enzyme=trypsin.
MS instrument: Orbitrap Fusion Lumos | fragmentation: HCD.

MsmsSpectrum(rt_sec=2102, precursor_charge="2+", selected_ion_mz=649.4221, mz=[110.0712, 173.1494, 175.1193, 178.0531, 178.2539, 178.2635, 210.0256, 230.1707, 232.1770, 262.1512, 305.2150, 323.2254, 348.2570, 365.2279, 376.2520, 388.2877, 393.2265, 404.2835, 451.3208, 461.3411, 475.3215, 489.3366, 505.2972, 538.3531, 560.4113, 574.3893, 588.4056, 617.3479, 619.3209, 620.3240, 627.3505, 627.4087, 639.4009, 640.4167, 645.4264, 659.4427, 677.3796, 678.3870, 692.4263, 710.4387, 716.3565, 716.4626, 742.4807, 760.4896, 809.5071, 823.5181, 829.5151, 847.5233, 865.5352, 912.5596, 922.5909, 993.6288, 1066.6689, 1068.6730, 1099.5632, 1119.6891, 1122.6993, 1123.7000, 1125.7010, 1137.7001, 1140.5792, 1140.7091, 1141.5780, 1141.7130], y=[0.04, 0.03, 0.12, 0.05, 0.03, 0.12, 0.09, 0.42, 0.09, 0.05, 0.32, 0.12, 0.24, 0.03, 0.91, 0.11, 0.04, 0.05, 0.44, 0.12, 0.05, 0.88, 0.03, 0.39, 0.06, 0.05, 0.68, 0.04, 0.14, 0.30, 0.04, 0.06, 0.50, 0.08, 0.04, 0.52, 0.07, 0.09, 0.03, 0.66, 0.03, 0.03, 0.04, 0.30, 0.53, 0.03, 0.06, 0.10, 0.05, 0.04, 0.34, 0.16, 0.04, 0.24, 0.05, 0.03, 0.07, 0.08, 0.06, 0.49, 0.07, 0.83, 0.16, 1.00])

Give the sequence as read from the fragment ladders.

A precursor at m/z 649.4221 with charge 2+ means a neutral mass of 1296.830 Da.

For the y series, read from the C-terminus and start from water plus a proton (19.018):
y1 451.3208: +432.3030 = K(+304.21)
y2 538.3531: +87.0323 = S
y3 639.4009: +101.0478 = T
y4 710.4387: +71.0378 = A
y5 809.5071: +99.0684 = V
y6 922.5909: +113.0838 = L/I
MH+ exceeds the last y ion by 375.25, corresponding to A with the terminal +304.21

b ions, from the N-terminus, starting at a proton (1.007):
b1 376.2520: +375.2447 = A with the terminal +304.21
b2 489.3366: +113.0846 = L/I
b3 588.4056: +99.0690 = V
b4 659.4427: +71.0371 = A
b5 760.4896: +101.0469 = T
b6 847.5233: +87.0337 = S
Taking water and the last b ion from MH+ leaves 432.30 = K(+304.21)

Peptide matched to the spectrum: [+304.2071]-AIVATSK[+304.2071], computed mass 1296.826 Da. The mass differences alone cannot distinguish L from I.

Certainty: 99%
Ions assigned: 305.2150 cleaved tag; 348.2570 a(1); 376.2520 b(1); 451.3208 y(1); 461.3411 a(2); 489.3366 b(2); 538.3531 y(2); 560.4113 a(3); 588.4056 b(3); 639.4009 y(3); 640.4167 precursor-H2O^2+; 659.4427 b(4); 692.4263 y(4)-H2O; 710.4387 y(4); 742.4807 b(5)-H2O; 760.4896 b(5); 809.5071 y(5); 829.5151 b(6)-H2O; 847.5233 b(6); 922.5909 y(6)